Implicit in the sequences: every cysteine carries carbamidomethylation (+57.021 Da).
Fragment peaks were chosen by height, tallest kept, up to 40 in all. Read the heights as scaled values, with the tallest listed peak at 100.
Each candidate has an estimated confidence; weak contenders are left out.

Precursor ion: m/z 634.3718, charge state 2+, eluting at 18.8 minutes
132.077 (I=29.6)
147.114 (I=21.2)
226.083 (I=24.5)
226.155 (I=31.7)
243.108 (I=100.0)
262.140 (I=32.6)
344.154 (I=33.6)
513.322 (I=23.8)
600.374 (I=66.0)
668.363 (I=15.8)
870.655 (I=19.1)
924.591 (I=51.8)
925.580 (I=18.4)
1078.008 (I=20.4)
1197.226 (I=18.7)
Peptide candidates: {"NQTPKVPKLDK": "99%"}
Molecular formula: C56H98N16O17; Monoisotopic mass: 1266.7296 Da; Precursor mass error: -0.4 ppm; Explained intensity: 79%; Cleavages seen: 5 of 10; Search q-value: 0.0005; Order not shown by the fragments: N1-Q2, P4-V6, P7-L9
Peak annotations:
132.077 (I=29.6) "unassigned"
147.114 (I=21.2) "y1"
226.083 (I=24.5) "b2-17"
226.155 (I=31.7) "internal PK"
243.108 (I=100.0) "b2"
262.140 (I=32.6) "y2"
344.154 (I=33.6) "b3"
513.322 (I=23.8) "y9^2"
600.374 (I=66.0) "y5"
668.363 (I=15.8) "b6"
870.655 (I=19.1) "unassigned"
924.591 (I=51.8) "y8"
925.580 (I=18.4) "unassigned"
1078.008 (I=20.4) "unassigned"
1197.226 (I=18.7) "unassigned"

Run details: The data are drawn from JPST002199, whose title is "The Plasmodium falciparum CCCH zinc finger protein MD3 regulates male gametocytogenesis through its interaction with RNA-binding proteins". Experimental condition: organism: Plasmodium falciparum. The enzyme used for digestion was trypsin. Fragmentation mode: HCD.